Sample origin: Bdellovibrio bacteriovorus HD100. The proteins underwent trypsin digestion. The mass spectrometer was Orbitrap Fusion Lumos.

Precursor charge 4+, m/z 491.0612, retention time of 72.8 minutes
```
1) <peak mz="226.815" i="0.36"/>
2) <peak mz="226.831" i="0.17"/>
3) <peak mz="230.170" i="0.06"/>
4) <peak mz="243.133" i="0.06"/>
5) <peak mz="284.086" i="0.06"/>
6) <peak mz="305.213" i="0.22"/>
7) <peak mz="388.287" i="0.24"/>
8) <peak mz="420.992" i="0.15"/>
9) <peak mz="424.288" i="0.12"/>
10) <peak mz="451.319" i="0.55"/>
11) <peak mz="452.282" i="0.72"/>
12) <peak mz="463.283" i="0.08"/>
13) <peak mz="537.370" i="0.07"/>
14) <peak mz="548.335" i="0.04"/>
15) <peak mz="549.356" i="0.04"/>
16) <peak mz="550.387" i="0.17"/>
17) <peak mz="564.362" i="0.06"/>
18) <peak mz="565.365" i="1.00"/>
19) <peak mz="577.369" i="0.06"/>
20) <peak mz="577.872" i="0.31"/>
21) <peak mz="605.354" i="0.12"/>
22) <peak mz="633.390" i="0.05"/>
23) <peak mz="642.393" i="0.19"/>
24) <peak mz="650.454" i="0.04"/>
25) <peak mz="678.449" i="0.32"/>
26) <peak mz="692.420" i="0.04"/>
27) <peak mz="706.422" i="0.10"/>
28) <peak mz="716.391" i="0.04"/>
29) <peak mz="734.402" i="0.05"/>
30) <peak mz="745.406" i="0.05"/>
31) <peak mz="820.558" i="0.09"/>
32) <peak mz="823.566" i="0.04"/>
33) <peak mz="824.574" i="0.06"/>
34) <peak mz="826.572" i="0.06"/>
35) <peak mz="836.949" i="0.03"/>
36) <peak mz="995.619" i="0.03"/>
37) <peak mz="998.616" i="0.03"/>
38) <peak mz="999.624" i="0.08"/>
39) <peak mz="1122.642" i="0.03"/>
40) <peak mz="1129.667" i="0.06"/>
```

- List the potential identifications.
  {"[TMTpro]-FLLEGDK[TMTpro]VK[TMTpro]": 0.99}

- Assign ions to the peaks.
  b2 565.365
b1 452.282
y1 451.319
b3 678.449
y5++ 577.872
whole tag 305.213
y6++ 642.393
y2 550.387
GDK[TMTpro] internal 605.354
a1 424.288
b7++ 706.422
a2 537.370
LE internal 243.133
EGDK[TMTpro] internal 734.402
y6-H2O++ 633.390
DK[TMTpro] internal 548.335
a3 650.454
y4++ 549.356

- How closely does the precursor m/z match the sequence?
  -1.1 ppm, based on a calculated m/z of 491.0617.

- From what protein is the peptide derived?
  Translation initiation factor IF-3 (infC, Q6MMK9), residues 85 to 93.